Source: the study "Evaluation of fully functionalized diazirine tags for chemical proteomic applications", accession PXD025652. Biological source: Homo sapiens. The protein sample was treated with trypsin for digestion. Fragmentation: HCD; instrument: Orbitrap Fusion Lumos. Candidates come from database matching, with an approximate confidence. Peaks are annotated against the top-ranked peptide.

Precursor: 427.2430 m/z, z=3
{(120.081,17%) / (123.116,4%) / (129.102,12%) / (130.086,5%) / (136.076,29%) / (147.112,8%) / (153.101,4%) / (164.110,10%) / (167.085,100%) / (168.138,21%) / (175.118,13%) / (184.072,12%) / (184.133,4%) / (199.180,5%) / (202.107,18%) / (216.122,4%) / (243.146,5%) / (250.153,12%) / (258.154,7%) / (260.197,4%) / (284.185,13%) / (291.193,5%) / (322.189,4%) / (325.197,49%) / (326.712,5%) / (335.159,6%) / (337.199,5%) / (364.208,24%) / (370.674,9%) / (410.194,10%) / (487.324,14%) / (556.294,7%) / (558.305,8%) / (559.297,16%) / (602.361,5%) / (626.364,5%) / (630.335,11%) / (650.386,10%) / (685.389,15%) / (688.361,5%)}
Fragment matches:
147.112,y1
260.197,y2
487.324,y5
650.386,y6
258.154,b2
559.297,b5
630.335,b6
129.102,y1-H2O
130.086,y1-NH3
337.199,b3-H2O
558.305,b11-H2O²⁺
120.081,Imm-F
136.076,Imm-Y
Call: RTPFGAYGGLLK
Reliability: 99%
Formula: C60H94N16O15
Error: -1.0 ppm
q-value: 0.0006
Protein: 3-ketoacyl-CoA thiolase, mitochondrial (ACAA2, P42765)
Measured neutral mass: 1278.707 Da